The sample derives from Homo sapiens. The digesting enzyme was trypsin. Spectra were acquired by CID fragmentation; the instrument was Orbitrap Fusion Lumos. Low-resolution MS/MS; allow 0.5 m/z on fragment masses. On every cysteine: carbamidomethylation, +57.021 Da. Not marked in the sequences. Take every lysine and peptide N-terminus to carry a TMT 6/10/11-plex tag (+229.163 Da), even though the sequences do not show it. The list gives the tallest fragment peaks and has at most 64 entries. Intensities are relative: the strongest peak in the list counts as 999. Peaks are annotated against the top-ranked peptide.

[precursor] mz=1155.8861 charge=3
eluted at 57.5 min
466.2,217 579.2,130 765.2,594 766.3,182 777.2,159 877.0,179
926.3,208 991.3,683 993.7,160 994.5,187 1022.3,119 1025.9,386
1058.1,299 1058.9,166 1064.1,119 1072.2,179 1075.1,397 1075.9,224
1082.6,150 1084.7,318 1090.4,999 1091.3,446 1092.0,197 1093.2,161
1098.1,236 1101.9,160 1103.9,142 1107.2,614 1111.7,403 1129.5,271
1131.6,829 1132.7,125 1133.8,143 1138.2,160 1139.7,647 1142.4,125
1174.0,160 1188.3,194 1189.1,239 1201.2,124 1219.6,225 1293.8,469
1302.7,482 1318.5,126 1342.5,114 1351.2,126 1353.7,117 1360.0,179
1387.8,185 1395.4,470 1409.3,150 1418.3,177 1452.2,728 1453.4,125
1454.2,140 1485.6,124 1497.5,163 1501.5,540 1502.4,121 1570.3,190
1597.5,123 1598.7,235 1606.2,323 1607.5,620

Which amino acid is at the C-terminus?
Lysine, symbol K.

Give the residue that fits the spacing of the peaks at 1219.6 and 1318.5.
Taking the difference yields 98.9, in agreement with valine (V), residue mass 99.1.

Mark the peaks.
777.2 = y5, 1090.4 = y8 +PSE, 1219.6 = y9 +E, 1318.5 = y10 +V, 1485.6 = y11 +S[Phospho], 1107.2 = y17^2, 1351.2 = y21^2, 466.2 = b2 +HV, 579.2 = b3 +I, 765.2 = b5 +AD, 1022.3 = b7 +QE, 877.0 = b13^2, 991.3 = b15^2 +VE, 1189.1 = b18^2 +S[Phospho]VE, 1597.5 = y12-NH3, 1025.9 = b16-H3PO4^2, 1139.7 = b18-H3PO4^2, 926.3 = b14^2 or y14-H2O^2, 766.3 = b5 iso1, 1091.3 = y8 iso1

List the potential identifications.
HVIADQEVMETNRVES[Phospho]VEPSENEASK
Reliability: 99%

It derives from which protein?
Pinin (PNN, Q9H307), residues 398 to 423.

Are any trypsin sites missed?
Yes: after R13 (1 in all).

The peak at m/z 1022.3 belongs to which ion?
Assignment for m/z 1022.3: b7, i.e. the first 7 residues (HVIADQE), charge 1+.

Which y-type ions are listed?
y5, y8, y9, y10, y11, y17 and y21.